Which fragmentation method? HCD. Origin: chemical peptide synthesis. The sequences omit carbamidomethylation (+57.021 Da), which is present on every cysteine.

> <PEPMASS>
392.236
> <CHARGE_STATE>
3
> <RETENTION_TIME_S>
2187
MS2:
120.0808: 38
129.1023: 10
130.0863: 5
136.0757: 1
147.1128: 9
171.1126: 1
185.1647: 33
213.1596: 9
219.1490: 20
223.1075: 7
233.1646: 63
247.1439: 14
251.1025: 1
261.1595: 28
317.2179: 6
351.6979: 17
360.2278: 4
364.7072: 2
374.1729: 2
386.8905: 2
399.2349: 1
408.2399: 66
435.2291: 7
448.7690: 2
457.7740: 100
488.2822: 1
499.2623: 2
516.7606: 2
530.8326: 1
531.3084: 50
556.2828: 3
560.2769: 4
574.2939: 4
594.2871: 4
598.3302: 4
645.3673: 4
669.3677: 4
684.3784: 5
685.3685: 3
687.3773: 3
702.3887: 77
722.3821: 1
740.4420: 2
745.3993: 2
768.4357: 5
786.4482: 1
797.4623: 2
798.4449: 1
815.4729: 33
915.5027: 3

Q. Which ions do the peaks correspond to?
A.
147.1128: y1 +K
317.2179: y3 +GL
645.3673: y6 +GRD
702.3887: y7 +G
351.6979: y7^2+
815.4729: y8 +I
408.2399: y8^2+
457.7740: y9^2+ +V
531.3084: y10^2+ +F
261.1595: b2 +LF
360.2278: b3 +V
915.5027: b9
129.1023: y1-H2O
130.0863: y1-NH3
684.3784: y7-H2O
685.3685: y7-NH3
797.4623: y8-H2O
798.4449: y8-NH3
399.2349: y8-H2O^2+
448.7690: y9-H2O^2+
233.1646: a2
171.1126: internal-IG
185.1647: internal-VI-CO
213.1596: internal-VI
219.1490: internal-FV-CO
247.1439: internal-FV
120.0808: imm F

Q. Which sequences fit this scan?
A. LFVIGGRDGLK
P(correct): 99%
Other contenders: none found

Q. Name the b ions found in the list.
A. b2, b3 and b9.

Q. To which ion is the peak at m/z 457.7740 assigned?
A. m/z 457.7740 represents y9^2+, namely the last 9 residues (VIGGRDGLK), charge 2+.

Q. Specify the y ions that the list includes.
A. y1, y3, y6, y7, y8, y9 and y10.

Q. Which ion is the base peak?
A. That peak, m/z 457.7740, is y9^2+: the last 9 residues (VIGGRDGLK), charge 2+.